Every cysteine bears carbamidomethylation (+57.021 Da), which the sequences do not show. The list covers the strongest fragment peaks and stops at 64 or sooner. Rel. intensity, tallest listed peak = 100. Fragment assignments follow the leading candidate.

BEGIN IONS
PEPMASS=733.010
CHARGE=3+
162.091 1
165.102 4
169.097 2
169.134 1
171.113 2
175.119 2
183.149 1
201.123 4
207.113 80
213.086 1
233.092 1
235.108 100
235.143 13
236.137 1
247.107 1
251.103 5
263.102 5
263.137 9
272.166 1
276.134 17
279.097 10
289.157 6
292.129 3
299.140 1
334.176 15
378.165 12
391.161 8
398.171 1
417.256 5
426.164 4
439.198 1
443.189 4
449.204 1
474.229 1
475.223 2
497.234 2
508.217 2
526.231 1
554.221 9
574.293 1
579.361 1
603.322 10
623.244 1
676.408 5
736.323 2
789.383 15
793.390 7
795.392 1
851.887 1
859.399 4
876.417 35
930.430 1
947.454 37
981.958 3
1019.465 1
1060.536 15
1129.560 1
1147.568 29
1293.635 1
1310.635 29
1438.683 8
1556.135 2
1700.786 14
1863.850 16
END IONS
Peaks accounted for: 417.256 [y3 +RNK] | 603.322 [y5 +GE] | 789.383 [y7 +GE] | 876.417 [y8 +S] | 947.454 [y9 +A] | 474.229 [y9++] | 1060.536 [y10 +L] | 1147.568 [y11 +S] | 574.293 [y11++] | 1310.635 [y12 +Y] | 1438.683 [y13 +Q] | 793.390 [y14++ +F] | 1700.786 [y15 +D] | 1863.850 [y16 +Y] | 981.958 [y17++ +V] | 235.108 [b2 +YA] | 334.176 [b3 +V] | 497.234 [b4 +Y] | 930.430 [y9-NH3] | 1129.560 [y11-H2O] | 207.113 [a2] | 171.113 [AV internal] | 201.123 [SL internal] | 233.092 [YS-H2O internal] | 235.143 [VY-CO internal] | 251.103 [YS internal] | 263.102 [DF internal] | 263.137 [VY internal] | 276.134 [FQ internal] | 279.097 [YD internal] | 292.129 [QY internal] | 378.165 [VYD internal] | 391.161 [DFQ internal] | 426.164 [YDF internal] | 439.198 [FQY internal] | 449.204 [AVYD internal] | 526.231 [FQYS internal] | 554.221 [YDFQ internal]
Sequences that fit:
#1 YAVYDFQYSLASGEGERNK [firm, 99%]
Mods: none
Monoisotopic mass: 2196.0124 Da
Bond coverage: 13 of 18
Observed mass: 2196.008 Da
Order not shown by the fragments: Y1-A2, G13-E14, G15-E16, R17-K19

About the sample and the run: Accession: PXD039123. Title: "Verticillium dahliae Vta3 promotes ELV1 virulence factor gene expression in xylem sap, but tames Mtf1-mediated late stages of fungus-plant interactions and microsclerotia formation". The origin of the sample is Verticillium dahliae JR2. The sample: strain: JR2; material: mycelium; medium: potato dextrose medium; time: 5 days growth; extract: GFP-Trap pull-down eluate. Digestion: trypsin. Acquisition instrument: Q Exactive HF. Processing: isotope clusters collapsed and converted to charge 1; other peaks left as measured.